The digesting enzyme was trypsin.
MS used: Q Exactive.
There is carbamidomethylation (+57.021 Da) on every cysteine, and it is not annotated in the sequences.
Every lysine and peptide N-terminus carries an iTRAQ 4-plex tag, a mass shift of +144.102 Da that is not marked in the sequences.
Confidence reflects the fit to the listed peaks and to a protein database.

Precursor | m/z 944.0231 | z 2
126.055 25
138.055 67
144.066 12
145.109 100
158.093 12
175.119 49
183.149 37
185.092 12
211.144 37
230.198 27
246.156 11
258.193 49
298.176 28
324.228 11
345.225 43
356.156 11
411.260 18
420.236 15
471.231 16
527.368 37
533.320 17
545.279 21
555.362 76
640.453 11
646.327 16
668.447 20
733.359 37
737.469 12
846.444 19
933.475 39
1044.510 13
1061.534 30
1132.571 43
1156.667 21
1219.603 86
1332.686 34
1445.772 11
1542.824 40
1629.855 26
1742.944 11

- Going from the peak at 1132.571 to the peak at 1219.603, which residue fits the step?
  Peak-to-peak difference 87.032; matches serine (S), residue mass 87.032.

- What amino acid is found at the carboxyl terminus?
  Residue: arginine (R).

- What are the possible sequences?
  - ISPLLSAQSISTGNQAR, 99%

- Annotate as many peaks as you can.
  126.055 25 unassigned
138.055 67 unassigned
144.066 12 unassigned
145.109 100 intact tag
158.093 12 y1-NH3
175.119 49 y1
183.149 37 int(PL-CO)
185.092 12 int(SP)
211.144 37 int(PL)
230.198 27 a1
246.156 11 y2
258.193 49 b1
298.176 28 int(SPL)
324.228 11 int(PLL)
345.225 43 b2
356.156 11 unassigned
411.260 18 int(SPLL)
420.236 15 unassigned
471.231 16 y4-NH3
527.368 37 a4
533.320 17 unassigned
545.279 21 y5
555.362 76 b4
640.453 11 a5
646.327 16 y6
668.447 20 b5
733.359 37 y7
737.469 12 b6-H2O
846.444 19 y8
933.475 39 y9
1044.510 13 y10-NH3
1061.534 30 y10
1132.571 43 y11
1156.667 21 unassigned
1219.603 86 y12
1332.686 34 y13
1445.772 11 y14
1542.824 40 y15
1629.855 26 y16
1742.944 11 unassigned